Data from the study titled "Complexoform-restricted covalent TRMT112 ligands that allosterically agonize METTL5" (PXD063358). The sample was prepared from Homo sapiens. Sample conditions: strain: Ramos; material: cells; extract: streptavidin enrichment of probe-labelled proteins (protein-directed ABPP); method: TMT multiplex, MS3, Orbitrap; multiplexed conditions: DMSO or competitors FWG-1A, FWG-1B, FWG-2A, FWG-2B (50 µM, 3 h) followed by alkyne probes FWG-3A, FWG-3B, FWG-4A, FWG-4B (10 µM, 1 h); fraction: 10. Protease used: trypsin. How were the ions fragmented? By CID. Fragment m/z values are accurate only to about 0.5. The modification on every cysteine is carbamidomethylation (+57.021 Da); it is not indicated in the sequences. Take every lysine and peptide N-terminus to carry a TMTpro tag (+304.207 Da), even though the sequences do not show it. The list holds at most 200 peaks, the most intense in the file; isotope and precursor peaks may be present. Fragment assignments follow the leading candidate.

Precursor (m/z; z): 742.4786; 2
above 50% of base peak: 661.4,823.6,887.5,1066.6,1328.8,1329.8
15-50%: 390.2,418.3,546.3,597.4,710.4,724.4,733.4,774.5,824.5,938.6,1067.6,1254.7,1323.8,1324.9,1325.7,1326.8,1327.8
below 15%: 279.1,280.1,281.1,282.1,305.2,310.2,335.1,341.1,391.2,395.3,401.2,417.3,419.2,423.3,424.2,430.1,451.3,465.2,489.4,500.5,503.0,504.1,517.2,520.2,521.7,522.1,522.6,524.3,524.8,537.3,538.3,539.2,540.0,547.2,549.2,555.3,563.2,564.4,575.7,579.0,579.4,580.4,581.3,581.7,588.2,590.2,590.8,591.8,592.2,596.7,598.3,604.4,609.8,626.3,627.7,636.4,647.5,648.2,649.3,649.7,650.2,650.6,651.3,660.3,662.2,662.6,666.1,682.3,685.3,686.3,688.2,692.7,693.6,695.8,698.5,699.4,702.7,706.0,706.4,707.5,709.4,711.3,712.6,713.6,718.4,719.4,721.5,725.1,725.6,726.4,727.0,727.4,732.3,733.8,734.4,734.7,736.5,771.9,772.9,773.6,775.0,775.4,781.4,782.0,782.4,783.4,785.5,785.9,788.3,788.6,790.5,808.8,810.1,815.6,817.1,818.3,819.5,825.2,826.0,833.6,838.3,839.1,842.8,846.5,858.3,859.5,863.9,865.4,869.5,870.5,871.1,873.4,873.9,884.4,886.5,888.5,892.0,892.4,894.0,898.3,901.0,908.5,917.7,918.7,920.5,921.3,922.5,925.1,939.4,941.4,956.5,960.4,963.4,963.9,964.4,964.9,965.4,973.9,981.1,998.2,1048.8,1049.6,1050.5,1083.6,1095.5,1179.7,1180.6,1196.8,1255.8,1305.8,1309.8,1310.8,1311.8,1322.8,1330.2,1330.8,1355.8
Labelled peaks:
390.2: a1
401.2: y3
418.3: b1
419.2: b1 iso1
546.3: b2
547.2: b2 iso1
580.4: y5-NH3
581.3: y5-NH3 iso1
597.4: y5
598.3: y5 iso1
661.4: b3
662.2: b3 iso1
710.4: y6
711.3: y6 iso1
733.4: parent-H2O 2+
774.5: b4
823.6: y7
824.5: y7 iso1
869.5: b5-H2O
870.5: b5-NH3
887.5: b5
888.5: b5 iso1
938.6: y8
939.4: y8 iso1
1066.6: y9
1067.6: y9 iso1
1179.7: b8-NH3
1180.6: b8-NH3 iso1
1196.8: b8
1309.8: b9
1310.8: b9 iso1
Match: IQDLIPVLLR
Conf.: almost certain
Runners-up: nothing close
Modified residues: only the fixed ones | Molecular formula: C63[13C]7H123N15[15N]2O17 | Monoisotopic mass: 1482.9458 Da | Precursor mass error: -2.2 ppm | Matched intensity: 44% | Bond coverage: 8 of 9 | Taxon: Homo sapiens | Order not fixed by the main ion series: P6-V7